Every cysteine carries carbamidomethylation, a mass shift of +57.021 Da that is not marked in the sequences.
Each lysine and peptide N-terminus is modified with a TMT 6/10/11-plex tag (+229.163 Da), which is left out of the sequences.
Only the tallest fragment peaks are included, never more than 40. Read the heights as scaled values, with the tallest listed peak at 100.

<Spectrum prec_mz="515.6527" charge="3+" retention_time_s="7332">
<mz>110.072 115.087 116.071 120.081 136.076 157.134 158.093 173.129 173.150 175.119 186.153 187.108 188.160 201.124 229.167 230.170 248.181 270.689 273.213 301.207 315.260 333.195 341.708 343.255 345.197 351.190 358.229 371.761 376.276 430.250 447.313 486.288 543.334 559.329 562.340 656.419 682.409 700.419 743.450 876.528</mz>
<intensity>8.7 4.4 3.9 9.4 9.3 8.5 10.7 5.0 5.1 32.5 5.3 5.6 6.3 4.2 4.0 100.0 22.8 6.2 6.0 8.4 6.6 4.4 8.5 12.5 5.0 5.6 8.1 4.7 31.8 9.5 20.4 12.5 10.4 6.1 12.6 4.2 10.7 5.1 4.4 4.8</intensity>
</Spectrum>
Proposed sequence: QQLTVAIDAK (firm, 99%)
Explained intensity: 44%; Cleavages seen: 6 of 9; Organism: Emiliania huxleyi; Residues whose order the peaks leave open: L3-T4, V5-I7
Identified fragments: tag ion 230.170, b1 358.229, y1 376.276, y2 447.313, b2 486.288, y3 562.340, b4-H2O 682.409, b4 700.419

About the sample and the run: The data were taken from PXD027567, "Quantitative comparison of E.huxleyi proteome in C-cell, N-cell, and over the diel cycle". This sample is of Emiliania huxleyi origin. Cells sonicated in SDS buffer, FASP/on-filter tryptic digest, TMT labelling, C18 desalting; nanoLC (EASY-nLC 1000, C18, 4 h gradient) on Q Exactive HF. The protein sample was treated with trypsin for digestion. Which instrument and fragmentation? Q Exactive HF and HCD.